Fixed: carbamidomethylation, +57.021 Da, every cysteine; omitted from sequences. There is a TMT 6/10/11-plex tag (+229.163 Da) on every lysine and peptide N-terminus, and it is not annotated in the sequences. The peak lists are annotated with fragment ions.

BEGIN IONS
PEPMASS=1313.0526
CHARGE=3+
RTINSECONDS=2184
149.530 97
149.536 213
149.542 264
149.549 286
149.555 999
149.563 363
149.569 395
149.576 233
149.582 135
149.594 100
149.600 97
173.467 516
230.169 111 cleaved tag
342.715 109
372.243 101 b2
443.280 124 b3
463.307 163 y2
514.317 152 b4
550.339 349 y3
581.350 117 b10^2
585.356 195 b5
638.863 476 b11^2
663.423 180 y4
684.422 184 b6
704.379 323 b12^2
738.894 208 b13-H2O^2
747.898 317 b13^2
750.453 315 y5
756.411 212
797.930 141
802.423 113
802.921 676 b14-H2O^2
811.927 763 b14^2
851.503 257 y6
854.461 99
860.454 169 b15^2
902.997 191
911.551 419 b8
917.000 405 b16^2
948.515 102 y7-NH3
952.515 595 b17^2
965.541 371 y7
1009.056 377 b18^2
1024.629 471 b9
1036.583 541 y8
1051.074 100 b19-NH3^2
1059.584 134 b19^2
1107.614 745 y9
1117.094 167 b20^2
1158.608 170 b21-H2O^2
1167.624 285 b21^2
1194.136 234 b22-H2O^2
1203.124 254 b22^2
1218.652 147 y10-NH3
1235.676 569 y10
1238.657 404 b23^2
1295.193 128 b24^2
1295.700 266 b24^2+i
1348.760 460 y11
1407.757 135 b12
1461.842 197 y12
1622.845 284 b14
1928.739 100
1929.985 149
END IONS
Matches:
* AAAAAVQVLHDMSQPIALTDTAALLQAANTSLSSK, 0.99
Modifications: only the fixed ones; Precursor mass error: -0.9 ppm; Bond coverage: 31 of 34; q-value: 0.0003; Protein match: T-complex protein 1 subunit delta (CTHT_0054460, G0SBR0); Precursor neutral mass: 3936.136 Da

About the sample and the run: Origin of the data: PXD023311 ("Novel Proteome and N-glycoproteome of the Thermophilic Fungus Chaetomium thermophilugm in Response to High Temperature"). The sample material stems from Thermochaetoides thermophila. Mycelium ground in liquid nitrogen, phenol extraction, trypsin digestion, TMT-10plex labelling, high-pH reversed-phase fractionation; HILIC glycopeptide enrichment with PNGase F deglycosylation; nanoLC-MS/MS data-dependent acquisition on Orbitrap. The sample: strain: CGMCC 3.17990; material: mycelium; medium: CCM medium; time: 3 days growth; temperature: 30, 50 and 55 °C mixed in one TMT set; fraction: 8. The peptides result from digestion with trypsin. Acquired on Q Exactive Plus with HCD.